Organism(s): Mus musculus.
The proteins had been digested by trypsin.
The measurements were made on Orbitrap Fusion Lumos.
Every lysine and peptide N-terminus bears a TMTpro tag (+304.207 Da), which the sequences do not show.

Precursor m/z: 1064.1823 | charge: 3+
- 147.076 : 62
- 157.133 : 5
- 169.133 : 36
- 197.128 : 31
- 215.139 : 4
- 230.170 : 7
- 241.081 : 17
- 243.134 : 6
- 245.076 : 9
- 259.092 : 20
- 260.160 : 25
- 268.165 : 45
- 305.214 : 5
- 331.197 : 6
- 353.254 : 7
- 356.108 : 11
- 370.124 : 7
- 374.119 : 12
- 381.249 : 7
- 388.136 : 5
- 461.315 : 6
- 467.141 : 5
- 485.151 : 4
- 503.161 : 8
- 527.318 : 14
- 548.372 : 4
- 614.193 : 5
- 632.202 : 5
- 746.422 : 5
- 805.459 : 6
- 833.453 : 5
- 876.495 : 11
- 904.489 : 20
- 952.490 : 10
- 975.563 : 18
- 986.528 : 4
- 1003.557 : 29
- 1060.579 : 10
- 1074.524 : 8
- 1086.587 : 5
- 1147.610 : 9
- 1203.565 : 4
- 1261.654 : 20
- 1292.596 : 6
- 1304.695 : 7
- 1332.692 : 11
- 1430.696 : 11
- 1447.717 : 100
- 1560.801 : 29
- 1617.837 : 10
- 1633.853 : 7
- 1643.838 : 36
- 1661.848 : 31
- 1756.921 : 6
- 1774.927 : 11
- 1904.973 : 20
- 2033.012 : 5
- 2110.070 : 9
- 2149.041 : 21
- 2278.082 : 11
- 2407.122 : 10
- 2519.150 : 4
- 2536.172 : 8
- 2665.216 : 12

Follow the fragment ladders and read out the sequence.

Given a precursor m/z of 1064.1823 and a charge of 3+, the neutral mass equals 3189.525 Da.

Here is the y series, read from the C-terminus and starting from water plus a proton (19.018):
y1 147.076: +128.058 = Q
y2 260.160: +113.084 = L/I
y3 331.197: +71.037 = A
y5 527.318: +196.121 = a gap that fits P + V (order open)
Gap between the last y ion and the whole peptide (MH+): 2663.21 = residues left unassigned

b ladder, read from the N-terminal end, beginning with a proton (1.007):
b1 461.315: +460.308 = R with the terminal +304.21
b? 746.422: +285.107 = residues left unassigned
b? 833.453: +87.031 = S
b? 904.489: +71.036 = A
b? 1003.557: +99.068 = V
b? 1060.579: +57.022 = G
b? 1147.610: +87.031 = S
b? 1261.654: +114.044 = N
b? 1332.692: +71.038 = A
b? 1447.717: +115.025 = D
b? 1560.801: +113.084 = L/I
b? 1661.848: +101.047 = T
b? 1774.927: +113.079 = L/I
b? 2033.012: +258.085 = a gap consistent with E + E

The complement of y 527.318 lies 631.21 from b 2033.012: residues left unassigned

So far the sequence reads R<285.107>SAVGSNADLTL<258.085><631.21><196.121>ALQ, with masses in place of the unread parts. Read L as L or I.

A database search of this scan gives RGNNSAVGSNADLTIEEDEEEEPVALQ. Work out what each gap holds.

- GNN: calculated 285.107, observed 285.107
- EE: calculated 258.085, observed 258.085
- DEEEE: calculated 631.197, observed 631.21
- PV: calculated 196.121, observed 196.121
Its calculated mass is 3189.523 Da, and the precursor gives 3189.525.

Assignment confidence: near certain
Ions assigned: {"y1": 147.076, "int PV-CO": 169.133, "int PV": 197.128, "int LT": 215.139, "int EE-H2O": 241.081, "y2-NH3": 243.134, "int ED": 245.076, "int EE": 259.092, "y2": 260.160, "int PVA": 268.165, "intact tag": 305.214, "y3": 331.197, "int EED-H2O": 356.108, "int EEE-H2O": 370.124, "int EED": 374.119, "int PVAL": 381.249, "int EEE": 388.136, "b1": 461.315, "int EEDE": 503.161, "y5": 527.318, "b4": 746.422, "a5": 805.459, "b5": 833.453, "a6": 876.495, "b6": 904.489, "b16^2+": 952.490, "a7": 975.563, "b7-NH3": 986.528, "b7": 1003.557, "b8": 1060.579, "b18^2+": 1074.524, "b9": 1147.610, "b20^2+": 1203.565, "b10": 1261.654, "a11": 1304.695, "b11": 1332.692, "b12": 1447.717, "b13": 1560.801, "a14": 1633.853, "b14-H2O": 1643.838, "b14": 1661.848, "b15-H2O": 1756.921, "b15": 1774.927, "b17": 2033.012}